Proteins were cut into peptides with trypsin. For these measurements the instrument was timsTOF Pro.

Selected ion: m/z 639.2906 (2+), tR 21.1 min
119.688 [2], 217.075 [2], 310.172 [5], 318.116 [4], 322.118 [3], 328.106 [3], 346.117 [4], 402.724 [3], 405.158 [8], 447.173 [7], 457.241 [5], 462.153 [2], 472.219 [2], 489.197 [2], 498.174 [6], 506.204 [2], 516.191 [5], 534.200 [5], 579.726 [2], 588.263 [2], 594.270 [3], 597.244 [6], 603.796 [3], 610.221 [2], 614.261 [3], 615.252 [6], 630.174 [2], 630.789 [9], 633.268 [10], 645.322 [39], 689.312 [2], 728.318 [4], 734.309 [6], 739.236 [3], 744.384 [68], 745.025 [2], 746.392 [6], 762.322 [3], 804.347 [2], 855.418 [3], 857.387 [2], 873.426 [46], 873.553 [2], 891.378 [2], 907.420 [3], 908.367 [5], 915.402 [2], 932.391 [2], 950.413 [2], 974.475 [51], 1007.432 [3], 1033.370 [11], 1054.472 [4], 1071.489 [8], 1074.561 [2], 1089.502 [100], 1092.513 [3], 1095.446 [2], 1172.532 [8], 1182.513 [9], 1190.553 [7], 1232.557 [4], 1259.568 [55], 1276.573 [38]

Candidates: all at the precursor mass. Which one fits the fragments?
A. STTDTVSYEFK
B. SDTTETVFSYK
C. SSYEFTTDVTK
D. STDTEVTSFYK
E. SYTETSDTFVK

Best fit: D
The counts of b and y ions that match are 5 for A, 8 for B, 1 for C, 12 for D and 1 for E.

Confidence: confident, 99%
Fragment matches:
mz,ion
310.172,y2+ +YK
457.241,y3+ +F
645.322,y5+ +TS
744.384,y6+ +V
873.426,y7+ +E
974.475,y8+ +T
1089.502,y9+ +D
1190.553,y10+ +T
405.158,b4+
534.200,b5+ +E
633.268,b6+ +V
734.309,b7+ +T
855.418,y7-H2O+
1071.489,y9-H2O+
1172.532,y10-H2O+
516.191,b5-H2O+
615.252,b6-H2O+
950.413,b9-H2O+
506.204,a5+